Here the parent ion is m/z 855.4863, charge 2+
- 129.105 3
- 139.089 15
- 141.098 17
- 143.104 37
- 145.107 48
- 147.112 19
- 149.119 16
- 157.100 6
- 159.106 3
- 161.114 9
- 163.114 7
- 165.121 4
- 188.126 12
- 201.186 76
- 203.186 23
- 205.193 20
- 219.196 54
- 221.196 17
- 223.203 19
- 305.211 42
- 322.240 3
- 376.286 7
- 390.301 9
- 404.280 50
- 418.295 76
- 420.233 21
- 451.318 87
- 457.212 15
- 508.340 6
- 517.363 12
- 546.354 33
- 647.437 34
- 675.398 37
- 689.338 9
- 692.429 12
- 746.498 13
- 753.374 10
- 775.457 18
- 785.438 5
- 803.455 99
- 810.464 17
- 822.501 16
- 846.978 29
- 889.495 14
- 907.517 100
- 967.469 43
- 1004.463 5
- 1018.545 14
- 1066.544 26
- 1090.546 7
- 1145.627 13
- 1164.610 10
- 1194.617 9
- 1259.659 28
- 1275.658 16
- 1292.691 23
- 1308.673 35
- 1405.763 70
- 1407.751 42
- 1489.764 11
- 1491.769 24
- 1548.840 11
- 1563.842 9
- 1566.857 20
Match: [iTRAQ8plex]-LQEQPPFDK[iTRAQ8plex] (99%)
Modified residues: an iTRAQ 8-plex tag on the N-terminus and an iTRAQ 8-plex tag on K9; Chemical formula: C64[13C]14H124N18[15N]2O22; Calculated monoisotopic mass: 1708.9609 Da; Mass error: -1.7 ppm; Explained intensity: 39%; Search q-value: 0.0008; From protein: Translationally-controlled tumor protein homolog (LLUT_LOCUS26864, A0AAV1XVV2); Order not shown by the fragments: P6-D8
Fragment ions:
  305.211 cleaved tag
  390.301 a1
  418.295 b1
  451.318 y1
  546.354 b2
  675.398 b3
  775.457 a4
  785.438 b4-H2O
  803.455 b4
  810.464 y4
  846.978 p-NH3++
  907.517 y5
  1018.545 y6-NH3
  1164.610 y7
  1259.659 b8
  1275.658 y8-NH3

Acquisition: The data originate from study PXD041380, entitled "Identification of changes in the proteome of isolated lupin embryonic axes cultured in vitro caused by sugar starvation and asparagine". Species in the dataset: Lupinus albus and Lupinus mutabilis. The study asks how sugar starvation and asparagine feeding change the proteome of lupin embryonic axes, with a focus on lipid breakdown, peroxisomes and autophagy. Embryonic axes of white lupin and Andean lupin were isolated from imbibed seeds and cultured for 96 h in the dark on Heller medium with or without 60 mM sucrose, each with or without 35 mM asparagine. Proteins were compared by multiplexed iTRAQ labelling in three independent experiments. The sample: material: embryonic axes; time: 96 h in vitro culture; medium: Heller medium. Proteins were cut into peptides with trypsin. Recorded on Q Exactive.